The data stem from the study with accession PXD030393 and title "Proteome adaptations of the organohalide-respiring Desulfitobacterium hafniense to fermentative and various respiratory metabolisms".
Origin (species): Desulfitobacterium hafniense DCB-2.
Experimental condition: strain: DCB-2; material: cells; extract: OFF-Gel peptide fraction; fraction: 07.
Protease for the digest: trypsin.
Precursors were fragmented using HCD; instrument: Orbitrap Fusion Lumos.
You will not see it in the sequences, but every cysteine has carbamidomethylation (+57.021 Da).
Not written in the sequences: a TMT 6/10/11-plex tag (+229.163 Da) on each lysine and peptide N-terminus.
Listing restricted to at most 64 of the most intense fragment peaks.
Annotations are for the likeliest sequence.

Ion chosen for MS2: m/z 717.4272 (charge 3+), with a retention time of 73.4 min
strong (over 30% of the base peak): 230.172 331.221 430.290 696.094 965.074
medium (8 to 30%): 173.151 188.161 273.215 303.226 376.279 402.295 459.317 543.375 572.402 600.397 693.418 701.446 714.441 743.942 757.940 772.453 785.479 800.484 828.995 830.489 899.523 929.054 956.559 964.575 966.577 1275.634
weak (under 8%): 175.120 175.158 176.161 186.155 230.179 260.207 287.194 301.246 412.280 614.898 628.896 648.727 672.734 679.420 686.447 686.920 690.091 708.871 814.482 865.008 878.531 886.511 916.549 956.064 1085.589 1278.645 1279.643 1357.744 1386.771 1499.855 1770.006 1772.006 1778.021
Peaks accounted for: 230.172 = tag ion; 303.226 = a_1; 331.221 = b_1; 376.279 = y_1; 402.295 = a_2; 412.280 = b_2-H2O; 430.290 = b_2; 459.317 = y_2-CH4SO; 543.375 = b_3; 572.402 = a_4; 600.397 = b_4; 628.896 = b_8²⁺; 686.447 = a_5; 693.418 = b_9²⁺; 696.094 = parent-CH4SO³⁺; 701.446 = y_4-CH4SO; 714.441 = b_5; 757.940 = b_10²⁺; 785.479 = b_6; 814.482 = b_11²⁺; 830.489 = y_5-CH4SO; 899.523 = b_7
Sequence: TVLGNANKEELM(ox)K
Conf.: firm, 99%
Next best: none found
Molecular formula: C85[13C]12H167N20[15N]3O28S | Theoretical neutral mass: 2149.2385 Da | Intensity explained: 57% | Cleavages seen: 12 of 12 | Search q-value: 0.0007 | Protein: uroporphyrinogen-III C-methyltransferase (Dhaf_3353, B8G2M1) | Protein positions: 415-427 | Species: Desulfitobacterium hafniense